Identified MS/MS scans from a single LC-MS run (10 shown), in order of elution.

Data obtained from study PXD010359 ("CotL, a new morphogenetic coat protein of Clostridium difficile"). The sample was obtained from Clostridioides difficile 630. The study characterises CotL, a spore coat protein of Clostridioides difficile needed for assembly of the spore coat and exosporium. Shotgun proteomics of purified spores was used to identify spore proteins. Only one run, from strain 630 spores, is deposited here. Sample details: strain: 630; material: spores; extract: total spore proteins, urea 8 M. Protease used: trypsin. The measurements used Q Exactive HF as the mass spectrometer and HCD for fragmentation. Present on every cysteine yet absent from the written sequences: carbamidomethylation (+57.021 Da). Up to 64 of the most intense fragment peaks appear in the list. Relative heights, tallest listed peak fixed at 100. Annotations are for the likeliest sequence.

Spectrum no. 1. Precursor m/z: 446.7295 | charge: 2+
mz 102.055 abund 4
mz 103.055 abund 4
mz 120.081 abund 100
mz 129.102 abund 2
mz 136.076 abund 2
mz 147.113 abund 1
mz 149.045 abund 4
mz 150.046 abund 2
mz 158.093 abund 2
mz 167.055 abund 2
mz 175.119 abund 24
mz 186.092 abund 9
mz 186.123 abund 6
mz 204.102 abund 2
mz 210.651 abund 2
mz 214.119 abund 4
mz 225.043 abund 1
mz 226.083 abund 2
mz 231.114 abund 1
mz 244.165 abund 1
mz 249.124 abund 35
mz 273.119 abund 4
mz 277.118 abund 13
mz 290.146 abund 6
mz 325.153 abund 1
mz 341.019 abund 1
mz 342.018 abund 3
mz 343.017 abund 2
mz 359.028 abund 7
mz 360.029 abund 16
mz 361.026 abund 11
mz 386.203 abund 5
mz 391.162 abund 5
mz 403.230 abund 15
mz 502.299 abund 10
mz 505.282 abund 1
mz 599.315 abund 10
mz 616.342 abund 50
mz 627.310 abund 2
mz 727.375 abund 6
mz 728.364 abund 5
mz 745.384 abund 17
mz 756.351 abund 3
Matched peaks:
y1: 175.119
y2: 290.146
y3: 403.230
y4: 502.299
y5: 616.342
y6: 745.384
b2: 277.118
b3: 391.162
y1-NH3: 158.093
y2-NH3: 273.119
y3-NH3: 386.203
y5-NH3: 599.315
y6-H2O: 727.375
y6-NH3: 728.364
a2: 249.124
int. NV-CO: 186.123
int. NV: 214.119
imm E: 102.055
imm F: 120.081
Candidates, best first:
#1 FENVLDR: 99%

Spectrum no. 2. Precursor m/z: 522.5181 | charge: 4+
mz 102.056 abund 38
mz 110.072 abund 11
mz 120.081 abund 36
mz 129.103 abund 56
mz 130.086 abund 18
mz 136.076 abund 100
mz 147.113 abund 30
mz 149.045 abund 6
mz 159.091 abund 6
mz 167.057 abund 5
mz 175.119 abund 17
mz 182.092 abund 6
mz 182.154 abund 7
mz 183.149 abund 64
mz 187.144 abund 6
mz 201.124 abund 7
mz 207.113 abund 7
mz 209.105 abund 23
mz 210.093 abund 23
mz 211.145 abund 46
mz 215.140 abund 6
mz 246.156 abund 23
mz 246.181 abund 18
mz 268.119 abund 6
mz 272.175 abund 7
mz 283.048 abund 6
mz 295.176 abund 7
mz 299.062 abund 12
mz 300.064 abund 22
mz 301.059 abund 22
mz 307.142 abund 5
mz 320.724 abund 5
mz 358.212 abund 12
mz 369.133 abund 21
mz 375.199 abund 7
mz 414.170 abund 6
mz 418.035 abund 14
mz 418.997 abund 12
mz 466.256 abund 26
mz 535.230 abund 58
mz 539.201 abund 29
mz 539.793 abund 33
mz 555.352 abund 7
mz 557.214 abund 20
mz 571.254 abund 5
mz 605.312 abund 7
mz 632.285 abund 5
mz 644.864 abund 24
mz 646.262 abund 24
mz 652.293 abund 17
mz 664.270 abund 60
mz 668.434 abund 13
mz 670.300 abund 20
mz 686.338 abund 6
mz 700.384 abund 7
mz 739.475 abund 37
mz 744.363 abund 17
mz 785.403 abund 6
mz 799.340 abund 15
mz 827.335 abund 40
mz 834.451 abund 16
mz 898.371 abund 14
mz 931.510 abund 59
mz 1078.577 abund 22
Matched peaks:
y1: 147.113
y2: 246.181
y5: 605.312
y7: 834.451
y8: 931.510
y8(2+): 466.256
y9: 1078.577
y9(2+): 539.793
y11(2+): 644.864
b2: 209.105
b3: 369.133
b5: 557.214
b6: 670.300
b7: 799.340
y1-H2O: 129.103
y1-NH3: 130.086
y12-H2O(2+): 700.384
b5-H2O: 539.201
b6-H2O: 652.293
int. PIF: 358.212
int. PTKTEE: 686.338
imm E: 102.056
imm H: 110.072
imm F: 120.081
Candidates, best first:
#1 AHCSTLEPIFPTKTEEVK: 99%

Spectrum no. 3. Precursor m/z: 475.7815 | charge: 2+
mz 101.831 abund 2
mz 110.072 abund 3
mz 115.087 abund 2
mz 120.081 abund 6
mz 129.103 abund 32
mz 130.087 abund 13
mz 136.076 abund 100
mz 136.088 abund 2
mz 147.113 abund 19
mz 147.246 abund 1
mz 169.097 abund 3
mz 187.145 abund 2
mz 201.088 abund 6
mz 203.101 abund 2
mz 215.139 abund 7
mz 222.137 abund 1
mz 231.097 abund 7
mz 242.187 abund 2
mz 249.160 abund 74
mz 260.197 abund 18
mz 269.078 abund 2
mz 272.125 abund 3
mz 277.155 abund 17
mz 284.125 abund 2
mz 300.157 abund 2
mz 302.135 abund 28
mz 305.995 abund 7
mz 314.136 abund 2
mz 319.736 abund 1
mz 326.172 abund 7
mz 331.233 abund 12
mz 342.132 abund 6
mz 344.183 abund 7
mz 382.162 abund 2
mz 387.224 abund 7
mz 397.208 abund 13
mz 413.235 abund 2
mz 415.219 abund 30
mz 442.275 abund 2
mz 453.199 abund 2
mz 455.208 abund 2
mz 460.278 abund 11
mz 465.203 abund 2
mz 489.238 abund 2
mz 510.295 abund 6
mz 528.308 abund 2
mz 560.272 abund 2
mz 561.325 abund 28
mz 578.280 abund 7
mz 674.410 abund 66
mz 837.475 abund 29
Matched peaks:
y1: 147.113
y2: 260.197
y3: 331.233
y4: 460.278
y5: 561.325
y6: 674.410
y7: 837.475
b2: 277.155
y1-H2O: 129.103
y1-NH3: 130.087
y2-H2O: 242.187
a2: 249.160
int. IT-CO: 187.145
int. EA: 201.088
int. TE-CO: 203.101
int. IT: 215.139
int. TE: 231.097
int. TEA-H2O: 284.125
int. TEA: 302.135
int. ITE-H2O: 326.172
int. ITE: 344.183
int. ITEA: 415.219
imm Y: 136.076
Candidates, best first:
#1 IYITEAIK: 99%

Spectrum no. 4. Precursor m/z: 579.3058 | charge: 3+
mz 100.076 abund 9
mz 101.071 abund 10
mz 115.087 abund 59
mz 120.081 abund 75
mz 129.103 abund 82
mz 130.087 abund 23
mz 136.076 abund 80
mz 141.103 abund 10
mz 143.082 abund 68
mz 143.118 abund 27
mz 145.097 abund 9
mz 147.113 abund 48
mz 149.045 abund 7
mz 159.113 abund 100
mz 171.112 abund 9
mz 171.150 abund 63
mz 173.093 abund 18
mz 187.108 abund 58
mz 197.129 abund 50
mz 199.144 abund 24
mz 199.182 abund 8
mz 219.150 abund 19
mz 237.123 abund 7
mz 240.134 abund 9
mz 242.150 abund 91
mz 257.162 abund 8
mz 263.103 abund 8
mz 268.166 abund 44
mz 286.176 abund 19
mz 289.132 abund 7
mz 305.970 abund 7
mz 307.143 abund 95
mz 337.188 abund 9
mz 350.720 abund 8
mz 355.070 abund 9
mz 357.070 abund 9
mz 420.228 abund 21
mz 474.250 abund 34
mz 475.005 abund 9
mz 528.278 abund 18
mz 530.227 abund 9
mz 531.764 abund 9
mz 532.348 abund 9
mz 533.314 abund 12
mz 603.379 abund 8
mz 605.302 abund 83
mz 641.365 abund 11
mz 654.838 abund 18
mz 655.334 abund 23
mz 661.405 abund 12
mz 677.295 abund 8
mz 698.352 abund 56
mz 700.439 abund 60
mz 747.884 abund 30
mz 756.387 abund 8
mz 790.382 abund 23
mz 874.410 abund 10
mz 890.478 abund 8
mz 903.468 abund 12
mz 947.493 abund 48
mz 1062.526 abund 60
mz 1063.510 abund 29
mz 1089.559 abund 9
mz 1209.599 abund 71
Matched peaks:
y1: 147.113
y2: 307.143
y3: 420.228
y4: 533.314
y5: 661.405
y7: 890.478
y8: 947.493
y8(2+): 474.250
y9: 1062.526
y9(2+): 531.764
y10: 1209.599
y10(2+): 605.302
y11(2+): 654.838
y12(2+): 698.352
y13(2+): 747.884
b2: 143.082
b3: 242.150
y1-H2O: 129.103
y1-NH3: 130.087
y2-H2O: 289.132
a2: 115.087
int. AV-CO: 143.118
int. VS-CO: 159.113
int. AV: 171.112
int. VV-CO: 171.150
int. VS: 187.108
int. VV: 199.144
int. FD: 263.103
int. VVS-H2O: 268.166
int. VVS: 286.176
imm F: 120.081
y11(2+) isotope: 655.334
Candidates, best first:
#1 AAVVSVFDGNDKIICK: 99%

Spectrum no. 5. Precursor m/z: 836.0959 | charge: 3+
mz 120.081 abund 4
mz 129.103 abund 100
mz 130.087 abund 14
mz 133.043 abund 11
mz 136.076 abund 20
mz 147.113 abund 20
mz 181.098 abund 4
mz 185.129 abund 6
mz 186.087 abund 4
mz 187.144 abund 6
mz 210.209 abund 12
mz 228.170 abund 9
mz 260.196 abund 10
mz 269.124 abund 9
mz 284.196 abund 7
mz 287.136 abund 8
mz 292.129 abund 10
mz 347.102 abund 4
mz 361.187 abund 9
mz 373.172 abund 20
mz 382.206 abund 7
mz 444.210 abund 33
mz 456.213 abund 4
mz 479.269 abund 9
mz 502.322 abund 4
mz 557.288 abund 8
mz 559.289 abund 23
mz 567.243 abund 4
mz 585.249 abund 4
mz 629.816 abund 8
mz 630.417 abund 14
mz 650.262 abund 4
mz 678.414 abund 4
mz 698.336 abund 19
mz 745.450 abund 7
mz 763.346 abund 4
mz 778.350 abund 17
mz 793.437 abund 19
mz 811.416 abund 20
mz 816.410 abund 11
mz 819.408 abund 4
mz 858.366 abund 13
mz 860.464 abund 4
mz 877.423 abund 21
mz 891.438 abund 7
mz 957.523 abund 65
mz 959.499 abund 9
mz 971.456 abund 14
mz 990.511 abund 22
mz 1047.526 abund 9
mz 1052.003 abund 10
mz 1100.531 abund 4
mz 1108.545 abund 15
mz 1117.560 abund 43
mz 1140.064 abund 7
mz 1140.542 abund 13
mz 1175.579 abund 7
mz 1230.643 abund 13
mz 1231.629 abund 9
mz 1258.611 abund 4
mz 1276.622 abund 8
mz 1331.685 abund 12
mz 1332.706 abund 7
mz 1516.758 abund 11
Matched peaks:
y1: 147.113
y2: 260.196
y3(2+): 187.144
y4: 502.322
y5: 630.417
y6: 745.450
y7: 860.464
y8: 957.523
y8(2+): 479.269
y9: 1117.560
y9(2+): 559.289
y10: 1230.643
y11: 1331.685
y13: 1516.758
y20(2+): 1140.064
b2: 228.170
b7: 778.350
b8: 877.423
b9: 990.511
b10: 1047.526
b11: 1175.579
b12: 1276.622
y1-H2O: 129.103
y1-NH3: 130.087
y9-NH3: 1100.531
b12-H2O: 1258.611
b12-H2O(2+): 629.816
int. GQ: 186.087
int. GQT-H2O: 269.124
int. GQT: 287.136
int. GCE: 347.102
int. DKE: 373.172
int. PDDKE: 585.249
int. PDDKEI: 698.336
imm F: 120.081
imm C(cam): 133.043
Candidates, best first:
#1 VKGFGCEVIGQTICPDDKEIIK: 99%

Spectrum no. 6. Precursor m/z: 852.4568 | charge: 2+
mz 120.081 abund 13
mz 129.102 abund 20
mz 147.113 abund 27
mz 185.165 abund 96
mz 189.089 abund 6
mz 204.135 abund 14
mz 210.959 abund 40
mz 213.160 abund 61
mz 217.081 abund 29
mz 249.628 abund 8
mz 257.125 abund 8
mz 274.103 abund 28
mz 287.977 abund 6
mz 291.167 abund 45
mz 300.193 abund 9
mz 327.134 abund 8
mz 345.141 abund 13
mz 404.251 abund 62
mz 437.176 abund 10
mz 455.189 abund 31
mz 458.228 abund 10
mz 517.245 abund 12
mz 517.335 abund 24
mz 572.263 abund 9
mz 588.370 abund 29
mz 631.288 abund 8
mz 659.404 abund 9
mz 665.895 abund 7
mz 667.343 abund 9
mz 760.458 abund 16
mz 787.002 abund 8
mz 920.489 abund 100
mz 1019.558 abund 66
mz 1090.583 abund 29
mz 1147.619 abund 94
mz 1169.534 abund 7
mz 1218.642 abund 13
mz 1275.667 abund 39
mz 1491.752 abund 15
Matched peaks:
y1: 147.113
y2: 204.135
y3: 291.167
y4: 404.251
y5: 517.335
y6: 588.370
y7: 659.404
y8: 760.458
y9: 920.489
y10: 1019.558
y11: 1090.583
y12: 1147.619
y13: 1218.642
y14: 1275.667
y16: 1491.752
b2: 213.160
b3: 300.193
y1-H2O: 129.102
b8-H2O: 667.343
a2: 185.165
int. SE-CO: 189.089
int. SE: 217.081
int. GAGA: 257.125
int. SEG: 274.103
int. SEGA: 345.141
Candidates, best first:
#1 IVSEGAGAVCTAAILSGK: 99%

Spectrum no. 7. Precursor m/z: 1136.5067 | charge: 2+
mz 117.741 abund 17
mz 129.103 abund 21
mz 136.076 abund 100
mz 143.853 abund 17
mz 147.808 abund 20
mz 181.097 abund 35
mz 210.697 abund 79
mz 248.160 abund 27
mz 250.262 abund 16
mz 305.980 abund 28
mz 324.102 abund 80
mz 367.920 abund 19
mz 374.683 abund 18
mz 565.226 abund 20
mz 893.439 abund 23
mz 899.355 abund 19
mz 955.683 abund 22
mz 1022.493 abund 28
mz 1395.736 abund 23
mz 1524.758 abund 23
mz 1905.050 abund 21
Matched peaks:
y2: 248.160
y9: 1022.493
y12: 1395.736
y13: 1524.758
y15(2+): 893.439
b2: 324.102
y1-H2O: 129.103
imm Y: 136.076
Candidates, best first:
#1 YCYCTEFILESSKVEDTK: 90%

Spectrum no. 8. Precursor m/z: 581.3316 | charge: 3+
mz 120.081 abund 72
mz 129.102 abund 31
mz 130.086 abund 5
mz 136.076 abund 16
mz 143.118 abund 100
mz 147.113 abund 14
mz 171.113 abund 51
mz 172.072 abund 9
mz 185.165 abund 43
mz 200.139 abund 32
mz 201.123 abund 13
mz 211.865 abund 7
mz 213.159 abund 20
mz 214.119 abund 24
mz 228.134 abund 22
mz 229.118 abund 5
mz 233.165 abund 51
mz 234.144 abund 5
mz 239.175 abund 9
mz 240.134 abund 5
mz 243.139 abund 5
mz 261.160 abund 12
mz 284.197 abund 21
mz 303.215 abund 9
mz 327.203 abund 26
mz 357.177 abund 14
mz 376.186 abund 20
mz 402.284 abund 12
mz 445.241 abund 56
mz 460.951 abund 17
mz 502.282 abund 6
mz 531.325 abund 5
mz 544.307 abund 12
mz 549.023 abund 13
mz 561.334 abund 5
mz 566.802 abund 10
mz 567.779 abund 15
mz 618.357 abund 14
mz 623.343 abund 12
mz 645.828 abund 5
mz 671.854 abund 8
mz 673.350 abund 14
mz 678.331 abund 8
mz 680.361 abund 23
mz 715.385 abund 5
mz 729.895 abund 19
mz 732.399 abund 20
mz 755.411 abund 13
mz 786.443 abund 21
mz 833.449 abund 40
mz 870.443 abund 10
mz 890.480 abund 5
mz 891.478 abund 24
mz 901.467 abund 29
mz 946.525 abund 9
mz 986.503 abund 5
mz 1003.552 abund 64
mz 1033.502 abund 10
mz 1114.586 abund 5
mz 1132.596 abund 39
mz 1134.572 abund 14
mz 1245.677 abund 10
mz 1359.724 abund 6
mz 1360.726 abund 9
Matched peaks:
y1: 147.113
y2: 303.215
y3: 402.284
y4: 531.325
y5: 618.357
y6: 732.399
y7: 833.449
y8: 946.525
y9: 1003.552
y9(2+): 502.282
y10: 1132.596
y10(2+): 566.802
y11: 1245.677
y11(2+): 623.343
y12: 1359.724
y12(2+): 680.361
y13(2+): 729.895
y14(2+): 786.443
b2: 171.113
b3: 284.197
y1-H2O: 129.102
y1-NH3: 130.086
y10-H2O: 1114.586
y12-NH3(2+): 671.854
a2: 143.118
int. VI-CO: 185.165
int. NL-CO: 200.139
int. EV-CO: 201.123
int. VI: 213.159
int. VN: 214.119
int. NL: 228.134
int. EV: 229.118
int. IVN: 327.203
int. NLE: 357.177
y12 isotope: 1360.726
Candidates, best first:
#1 AVIVNLEGLTNSEVRK: 99%

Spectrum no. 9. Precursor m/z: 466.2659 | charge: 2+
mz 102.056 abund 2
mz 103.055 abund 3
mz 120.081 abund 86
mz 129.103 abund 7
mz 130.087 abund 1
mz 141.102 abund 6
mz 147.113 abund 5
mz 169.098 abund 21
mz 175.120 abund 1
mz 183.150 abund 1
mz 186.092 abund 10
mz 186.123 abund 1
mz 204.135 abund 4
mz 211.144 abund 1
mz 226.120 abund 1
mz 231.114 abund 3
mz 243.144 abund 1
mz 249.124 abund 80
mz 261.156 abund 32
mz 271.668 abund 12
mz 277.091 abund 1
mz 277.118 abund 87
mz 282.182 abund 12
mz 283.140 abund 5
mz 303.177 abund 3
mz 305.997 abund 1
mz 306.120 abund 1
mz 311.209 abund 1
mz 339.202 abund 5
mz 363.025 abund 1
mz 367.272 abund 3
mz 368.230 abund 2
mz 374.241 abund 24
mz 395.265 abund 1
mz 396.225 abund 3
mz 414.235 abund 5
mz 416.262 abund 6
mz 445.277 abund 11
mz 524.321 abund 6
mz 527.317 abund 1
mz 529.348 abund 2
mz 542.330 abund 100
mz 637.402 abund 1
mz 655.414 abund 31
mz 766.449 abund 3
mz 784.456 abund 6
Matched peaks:
y1: 147.113
y2: 204.135
y3: 261.156
y4: 374.241
y5: 445.277
y6: 542.330
y6(2+): 271.668
y7: 655.414
y8: 784.456
b2: 277.118
y1-H2O: 129.103
y1-NH3: 130.087
y2-H2O: 186.123
y3-H2O: 243.144
y8-H2O: 766.449
a2: 249.124
int. PA-CO: 141.102
int. PA: 169.098
int. IP-CO: 183.150
int. IP: 211.144
int. IPA: 282.182
int. PAIG: 339.202
int. IPAI: 395.265
int. PAIGG: 396.225
imm E: 102.056
imm F: 120.081
Candidates, best first:
#1 FEIPAIGGK: 99%

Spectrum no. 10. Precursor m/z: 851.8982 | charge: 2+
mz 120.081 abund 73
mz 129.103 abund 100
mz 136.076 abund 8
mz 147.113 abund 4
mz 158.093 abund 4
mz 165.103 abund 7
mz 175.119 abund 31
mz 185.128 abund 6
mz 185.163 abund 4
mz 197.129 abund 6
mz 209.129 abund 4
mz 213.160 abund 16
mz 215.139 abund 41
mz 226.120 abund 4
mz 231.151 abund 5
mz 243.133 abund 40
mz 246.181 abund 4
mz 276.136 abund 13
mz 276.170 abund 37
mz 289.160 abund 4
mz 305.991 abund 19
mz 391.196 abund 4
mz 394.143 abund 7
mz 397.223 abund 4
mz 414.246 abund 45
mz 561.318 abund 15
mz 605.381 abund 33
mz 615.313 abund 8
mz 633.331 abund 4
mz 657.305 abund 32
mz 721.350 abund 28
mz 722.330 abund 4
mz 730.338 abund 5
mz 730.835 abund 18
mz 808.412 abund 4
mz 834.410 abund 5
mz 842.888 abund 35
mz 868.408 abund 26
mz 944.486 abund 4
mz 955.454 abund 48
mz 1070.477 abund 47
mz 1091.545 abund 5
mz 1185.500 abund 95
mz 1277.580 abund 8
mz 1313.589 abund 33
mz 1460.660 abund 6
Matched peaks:
y1: 175.119
y4: 414.246
y5: 561.318
y6: 721.350
y7: 868.408
y8: 955.454
y9: 1070.477
y10: 1185.500
y11: 1313.589
y11(2+): 657.305
y12: 1460.660
y12(2+): 730.835
b2: 243.133
b5: 633.331
y1-NH3: 158.093
y4-NH3: 397.223
y12-NH3(2+): 722.330
b5-H2O: 615.313
b6-H2O: 730.338
a2: 215.139
parent-H2O(2+): 842.888
int. FK: 276.170
int. FKD: 391.196
imm F: 120.081
Candidates, best first:
#1 ELFKDDSFCFPAAR: 99%